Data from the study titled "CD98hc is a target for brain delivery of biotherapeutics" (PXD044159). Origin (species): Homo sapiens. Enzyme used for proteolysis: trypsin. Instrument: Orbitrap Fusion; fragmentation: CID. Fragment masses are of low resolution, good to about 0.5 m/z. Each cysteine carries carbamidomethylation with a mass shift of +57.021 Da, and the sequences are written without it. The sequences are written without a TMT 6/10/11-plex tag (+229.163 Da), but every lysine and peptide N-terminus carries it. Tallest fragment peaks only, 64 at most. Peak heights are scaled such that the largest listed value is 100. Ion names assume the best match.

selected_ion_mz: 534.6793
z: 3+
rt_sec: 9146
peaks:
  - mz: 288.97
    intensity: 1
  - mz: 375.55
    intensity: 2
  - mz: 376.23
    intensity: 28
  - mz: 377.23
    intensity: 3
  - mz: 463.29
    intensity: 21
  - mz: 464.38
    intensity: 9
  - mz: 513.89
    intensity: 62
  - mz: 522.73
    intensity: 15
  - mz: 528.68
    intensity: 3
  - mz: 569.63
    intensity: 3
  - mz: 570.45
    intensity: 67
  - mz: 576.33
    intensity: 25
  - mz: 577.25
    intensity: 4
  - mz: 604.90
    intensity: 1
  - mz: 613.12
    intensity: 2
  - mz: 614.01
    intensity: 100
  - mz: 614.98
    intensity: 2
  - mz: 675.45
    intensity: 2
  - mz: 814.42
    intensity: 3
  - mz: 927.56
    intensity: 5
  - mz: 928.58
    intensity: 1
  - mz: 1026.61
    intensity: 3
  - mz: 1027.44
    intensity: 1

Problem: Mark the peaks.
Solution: 376.23 y(1), 463.29 y(2), 576.33 y(3), 675.45 y(4), 814.42 b(5), 927.56 b(6), 1026.61 b(7), 513.89 b(7) 2+, 570.45 b(8) 2+, 614.01 b(9) 2+, 528.68 precursor-H2O 3+, 377.23 y(1) 13C, 577.25 y(3) 13C, 928.58 b(6) 13C, 1027.44 b(7) 13C

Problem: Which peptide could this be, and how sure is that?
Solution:
  QLITELVISK | confident

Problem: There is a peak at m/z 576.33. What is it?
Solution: m/z 576.33, ion y(3), the last 3 residues (ISK), charge 1+.

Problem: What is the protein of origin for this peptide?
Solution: Synapsin-2 (SYN2, Q92777), residues 404 to 413.